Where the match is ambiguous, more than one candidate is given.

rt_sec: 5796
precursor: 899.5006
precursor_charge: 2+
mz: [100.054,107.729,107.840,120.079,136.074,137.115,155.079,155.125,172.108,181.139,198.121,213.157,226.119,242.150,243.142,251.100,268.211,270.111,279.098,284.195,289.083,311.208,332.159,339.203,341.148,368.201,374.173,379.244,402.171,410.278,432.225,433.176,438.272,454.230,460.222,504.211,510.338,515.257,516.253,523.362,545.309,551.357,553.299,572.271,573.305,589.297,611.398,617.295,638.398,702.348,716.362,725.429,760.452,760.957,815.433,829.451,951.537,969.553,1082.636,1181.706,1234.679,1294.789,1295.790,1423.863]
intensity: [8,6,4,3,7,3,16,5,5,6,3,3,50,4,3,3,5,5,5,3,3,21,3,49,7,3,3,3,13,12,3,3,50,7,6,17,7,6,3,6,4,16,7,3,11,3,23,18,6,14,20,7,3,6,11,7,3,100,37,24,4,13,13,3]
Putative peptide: YDPGALVIPFSGALELK(+8), probability 0.99
Molecular formula: C79[13C]6H132N16[15N]2O24 | Matched intensity: 71% | Bonds covered: 11 of 16 | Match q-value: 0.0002 | Organism: Homo sapiens
Ions assigned: {"imm F": 120.08, "imm Y": 136.07, "y1": 155.13, "internal-PGA": 226.12, "internal-GAL": 242.15, "a2": 251.10, "y2": 268.21, "internal-DPG": 270.11, "b2": 279.10, "internal-PFS": 332.16, "internal-PGAL": 339.20, "internal-DPGA": 341.15, "y3-H2O": 379.24, "b4": 433.18, "internal-PGALV": 438.27, "internal-PFSGA": 460.22, "b5": 504.21, "y4": 510.34, "internal-PGALVI": 551.36, "internal-PFSGAL": 573.31, "a6": 589.30, "b6": 617.30, "y6": 638.40, "b7": 716.36, "y7": 725.43, "y15++": 760.45, "b8": 829.45, "y9-H2O": 951.54, "y9": 969.55, "y10": 1082.64, "y11": 1181.71, "y12": 1294.79, "y12 isotope": 1295.79}

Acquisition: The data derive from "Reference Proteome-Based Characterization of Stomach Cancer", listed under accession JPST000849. The biological source of the sample is Homo sapiens. The sample: strain: SNU-16; material: cells; health: stomach cancer; fraction: fraction 6. Peptides were produced with trypsin as the protease. These are HCD spectra acquired on Q Exactive.